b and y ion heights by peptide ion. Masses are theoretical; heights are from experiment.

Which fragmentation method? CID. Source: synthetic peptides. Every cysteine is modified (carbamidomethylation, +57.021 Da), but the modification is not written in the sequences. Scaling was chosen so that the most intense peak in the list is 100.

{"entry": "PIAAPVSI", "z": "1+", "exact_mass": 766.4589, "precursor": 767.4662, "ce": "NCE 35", "peaks": [[415.255,100,"y4"],[636.372,51,"b7"],[549.340,34,"b6"],[353.218,28,"b4"],[486.292,26,"y5"],[282.181,14,"b3"],[557.329,12,"y6"],[450.271,10,"b5"],[318.202,3,"y3"]]}

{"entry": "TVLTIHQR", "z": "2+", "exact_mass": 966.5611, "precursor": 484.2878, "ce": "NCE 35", "peaks": [[384.230,100,"y6^2+"],[767.452,46,"y6"],[654.368,37,"y5"],[440.236,24,"y3"],[201.123,18,"b2"],[553.320,16,"y4"],[303.178,12,"y2"],[397.232,8,"b7^2+"],[665.398,8,"b6"],[415.255,6,"b4"],[314.207,5,"b3"],[327.688,5,"y5^2+"],[433.764,5,"y7^2+"],[793.457,3,"b7"],[175.119,2,"y1"],[277.164,2,"y4^2+"],[528.339,2,"b5"]]}

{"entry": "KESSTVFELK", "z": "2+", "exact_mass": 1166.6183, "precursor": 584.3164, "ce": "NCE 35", "peaks": [[1039.531,100,"y9"],[910.488,88,"y8"],[908.436,62,"b8"],[260.197,45,"y2"],[1021.520,32,"b9"],[536.308,15,"y4"],[823.456,12,"y7"],[632.325,10,"b6"],[345.177,8,"b3"],[389.239,8,"y3"],[736.424,8,"y6"],[258.145,5,"b2"],[455.748,5,"y8^2+"],[520.269,5,"y9^2+"],[635.376,5,"y5"],[779.393,5,"b7"],[390.200,2,"b7^2+"],[454.722,2,"b8^2+"],[511.264,2,"b9^2+"],[533.257,2,"b5"]]}